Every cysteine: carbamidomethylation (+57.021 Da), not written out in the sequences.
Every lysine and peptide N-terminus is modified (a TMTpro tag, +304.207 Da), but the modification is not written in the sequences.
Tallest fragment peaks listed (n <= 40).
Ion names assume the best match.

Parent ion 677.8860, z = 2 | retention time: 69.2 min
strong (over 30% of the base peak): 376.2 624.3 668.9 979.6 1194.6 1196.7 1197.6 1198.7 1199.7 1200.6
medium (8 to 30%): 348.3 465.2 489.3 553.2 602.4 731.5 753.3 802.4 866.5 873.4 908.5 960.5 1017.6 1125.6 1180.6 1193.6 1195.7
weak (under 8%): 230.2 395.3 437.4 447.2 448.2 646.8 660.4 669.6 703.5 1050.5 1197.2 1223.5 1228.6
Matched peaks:
y3: 395.3
y5: 553.2
y6: 624.3
y7: 753.3
y8: 866.5
y9: 979.6
b1: 376.2
b2: 489.3
b3: 602.4
b4: 731.5
b5: 802.4
b6: 873.4
b7: 960.5
b8: 1017.6
b9: 1180.6
y4-NH3: 465.2
a1: 348.3
a4: 703.5
precursor-H2O^2: 668.9
Top candidate: AILEAASGYR
Match confidence: 99%
Mods: only the fixed ones; Elemental formula: C54[13C]7H100N14[15N]2O18; Precursor mass error: -0.2 ppm; Matched intensity: 42%; Bonds covered: 9 of 9; Protein: Large ribosomal subunit protein bL20 (rplT, A0A291Q4I2); Protein's organism: Streptomyces formicae; Order taken from the database: none

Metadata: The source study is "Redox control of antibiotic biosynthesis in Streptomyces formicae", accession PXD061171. The analysed material came from Streptomyces formicae. Experimental condition: material: whole-cell biomass; medium: SFM agar; time: 5 days growth. Proteins were cut into peptides with trypsin. Which instrument and fragmentation? Orbitrap Eclipse and CID. Fragment masses are of low resolution, good to about 0.5 m/z.